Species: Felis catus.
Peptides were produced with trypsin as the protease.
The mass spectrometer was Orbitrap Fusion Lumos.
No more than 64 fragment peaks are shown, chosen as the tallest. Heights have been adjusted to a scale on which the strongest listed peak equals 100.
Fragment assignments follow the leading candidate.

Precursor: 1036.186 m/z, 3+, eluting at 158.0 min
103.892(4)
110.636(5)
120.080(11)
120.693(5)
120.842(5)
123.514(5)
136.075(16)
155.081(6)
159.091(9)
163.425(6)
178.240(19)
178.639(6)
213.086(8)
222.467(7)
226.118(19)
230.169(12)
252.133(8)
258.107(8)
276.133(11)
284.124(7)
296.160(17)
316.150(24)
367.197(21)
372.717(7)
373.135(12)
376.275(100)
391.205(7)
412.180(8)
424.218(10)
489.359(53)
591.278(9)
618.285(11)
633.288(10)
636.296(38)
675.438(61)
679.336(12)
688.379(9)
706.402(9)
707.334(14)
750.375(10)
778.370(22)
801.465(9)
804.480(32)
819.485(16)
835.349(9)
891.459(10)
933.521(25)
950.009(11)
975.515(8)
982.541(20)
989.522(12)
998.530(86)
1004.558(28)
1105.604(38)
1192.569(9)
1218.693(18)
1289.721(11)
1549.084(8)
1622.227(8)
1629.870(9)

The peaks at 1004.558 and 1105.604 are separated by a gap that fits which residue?
The spacing comes out at 101.046. That corresponds to threonine (T), residue mass 101.048.

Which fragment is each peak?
{"376.275": "y(1)", "489.359": "y(2)", "675.438": "y(3)", "804.480": "y(4)", "933.521": "y(5)", "1004.558": "y(6)", "1105.604": "y(7)", "1218.693": "y(8)", "1289.721": "y(9)", "1629.870": "y(13)", "950.009": "y(16)++", "998.530": "y(17)++", "316.150": "b(3)", "591.278": "b(5)", "835.349": "b(7)", "989.522": "y(17)-H2O++", "155.081": "int GP", "213.086": "int PD", "226.118": "int AGP", "258.107": "int QE", "276.133": "int FQ", "284.124": "int PDA", "296.160": "int PPT", "367.197": "int PPTA", "373.135": "int QED", "424.218": "int PPTAG", "120.080": "immonium F", "136.075": "immonium Y", "159.091": "immonium W", "230.169": "tag ion"}

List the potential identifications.
1. SDLFQEDLYPPTAGPDAALTAEEWLK[+229.1629]	almost certain

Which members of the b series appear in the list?
b3, b5 and b7.

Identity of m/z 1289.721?
The peak at m/z 1289.721 belongs to y(9), i.e. the last 9 residues (ALTAEEWLK), charge 1+.

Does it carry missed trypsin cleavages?
It has none.